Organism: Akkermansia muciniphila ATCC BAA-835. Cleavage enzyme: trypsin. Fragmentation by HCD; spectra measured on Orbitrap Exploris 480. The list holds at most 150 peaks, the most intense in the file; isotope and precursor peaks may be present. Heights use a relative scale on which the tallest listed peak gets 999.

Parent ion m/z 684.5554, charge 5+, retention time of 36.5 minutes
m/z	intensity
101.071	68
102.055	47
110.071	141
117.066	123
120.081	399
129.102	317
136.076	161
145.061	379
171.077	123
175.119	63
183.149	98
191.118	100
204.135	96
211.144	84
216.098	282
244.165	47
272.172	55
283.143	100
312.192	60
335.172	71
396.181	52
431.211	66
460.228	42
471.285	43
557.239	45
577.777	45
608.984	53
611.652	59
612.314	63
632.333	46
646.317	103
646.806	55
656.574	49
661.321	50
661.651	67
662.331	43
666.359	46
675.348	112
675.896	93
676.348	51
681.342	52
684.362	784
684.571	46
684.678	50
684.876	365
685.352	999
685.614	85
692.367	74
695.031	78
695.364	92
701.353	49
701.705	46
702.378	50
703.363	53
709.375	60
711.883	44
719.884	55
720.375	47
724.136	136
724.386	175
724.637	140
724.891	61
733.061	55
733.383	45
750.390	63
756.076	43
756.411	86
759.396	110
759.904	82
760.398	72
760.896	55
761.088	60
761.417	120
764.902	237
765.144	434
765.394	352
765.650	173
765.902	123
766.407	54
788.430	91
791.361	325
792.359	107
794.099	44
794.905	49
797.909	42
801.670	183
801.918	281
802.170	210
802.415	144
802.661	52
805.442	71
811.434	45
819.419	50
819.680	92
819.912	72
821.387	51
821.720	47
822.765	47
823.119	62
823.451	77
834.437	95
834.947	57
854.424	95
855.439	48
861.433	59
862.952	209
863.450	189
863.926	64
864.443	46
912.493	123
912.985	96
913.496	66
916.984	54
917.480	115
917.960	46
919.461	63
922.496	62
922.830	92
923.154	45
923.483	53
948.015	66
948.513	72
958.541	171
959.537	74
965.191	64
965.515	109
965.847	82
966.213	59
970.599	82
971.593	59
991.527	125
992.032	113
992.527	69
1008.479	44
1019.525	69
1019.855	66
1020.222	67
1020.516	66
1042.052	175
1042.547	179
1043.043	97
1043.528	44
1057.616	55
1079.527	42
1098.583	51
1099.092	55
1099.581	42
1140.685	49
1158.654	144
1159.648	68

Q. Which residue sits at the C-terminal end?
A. K, that is, lysine.

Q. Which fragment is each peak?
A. y2 +GK at 204.14, y7 at 791.36, y7^2 at 396.18, y8 +K at 919.46, y8^2 at 460.23, y12^2 at 709.38, y14^2 +HL at 834.44, y15^2 +G at 862.95, y16^2 +V at 912.49, y17^2 +A at 948.02, y17^3 at 632.33, y18^2 +S at 991.53, y19^2 +T at 1042.05, y19^3 at 695.03, y20^2 +I at 1098.58, y25^3 at 922.50, y26^3 +Q at 965.19, y27^3 +Y at 1019.53, b2 +SG at 145.06, b3 +A at 216.10, y1-H2O at 129.10, y15-NH3^2 at 854.42, a2 at 117.07, prec^4 at 855.44, imm. Q at 101.07, imm. E at 102.06, imm. H at 110.07, imm. F at 120.08, imm. Y at 136.08, y19^3 M+1 at 695.36, y7 M+1 at 792.36, y15^2 M+1 at 863.45, y25^3 M+1 at 922.83, y17^2 M+1 at 948.51, y18^2 M+1 at 992.03, y18^2 M+2 at 992.53, y27^3 M+1 at 1019.86, y19^2 M+1 at 1042.55, y19^2 M+2 at 1043.04, y20^2 M+1 at 1099.09

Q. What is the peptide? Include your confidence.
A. SGAFYQNDRAIITSAVGHLLEQKKPMTEEGK (confidence 99%)

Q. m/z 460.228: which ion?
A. Ion: y8^2. m/z: 460.228. Corresponds to the last 8 residues (KPMTEEGK), charge 2+.

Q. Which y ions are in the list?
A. y2, y7, y8, y12, y14, y15, y16, y17, y18, y19, y20, y25, y26 and y27.

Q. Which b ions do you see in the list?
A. b2 and b3.